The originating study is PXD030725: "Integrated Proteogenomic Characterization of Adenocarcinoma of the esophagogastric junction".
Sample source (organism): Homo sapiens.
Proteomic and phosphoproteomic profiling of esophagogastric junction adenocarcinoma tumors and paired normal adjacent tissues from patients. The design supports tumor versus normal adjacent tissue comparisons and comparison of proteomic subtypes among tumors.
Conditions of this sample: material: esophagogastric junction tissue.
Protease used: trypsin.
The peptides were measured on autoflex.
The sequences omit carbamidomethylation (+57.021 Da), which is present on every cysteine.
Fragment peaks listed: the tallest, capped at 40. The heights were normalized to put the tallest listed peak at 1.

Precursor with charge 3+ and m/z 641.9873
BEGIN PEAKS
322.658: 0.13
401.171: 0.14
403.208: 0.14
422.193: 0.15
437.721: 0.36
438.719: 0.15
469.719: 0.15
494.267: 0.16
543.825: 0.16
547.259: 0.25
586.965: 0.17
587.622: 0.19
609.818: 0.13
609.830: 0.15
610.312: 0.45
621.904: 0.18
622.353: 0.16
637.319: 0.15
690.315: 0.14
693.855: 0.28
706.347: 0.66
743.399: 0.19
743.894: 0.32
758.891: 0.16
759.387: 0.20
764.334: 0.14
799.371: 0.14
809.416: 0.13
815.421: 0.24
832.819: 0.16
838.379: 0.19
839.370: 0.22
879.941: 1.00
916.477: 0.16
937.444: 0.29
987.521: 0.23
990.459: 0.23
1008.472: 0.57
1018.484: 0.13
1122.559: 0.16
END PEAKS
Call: DKHPDLPLAVYHVSGEF [secure]
Modifications: none | Calculated monoisotopic mass: 1922.9527 Da | Mass error: -6.5 ppm | Intensity explained: 50% | Bond coverage: 8 of 16 | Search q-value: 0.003 | Source protein: Delta-aminolevulinic acid dehydratase (ALAD, P13716) | Neutral mass: 1922.940 Da | Termini: one end was not made by the enzyme | Stretches of unproven order: D1-L6, P7-L8, Y11-H12, S14-G15
Peak identities: b9++ at 494.27, y11++ at 609.82, b12++ at 693.86, b6+ at 706.35, b13++ at 743.40, b13++ iso1 at 743.89, b15++ at 815.42, y7+ at 838.38, b16++ at 879.94, b8+ at 916.48, y8+ at 937.44, b9+ at 987.52, y9-H2O+ at 990.46, y9+ at 1008.47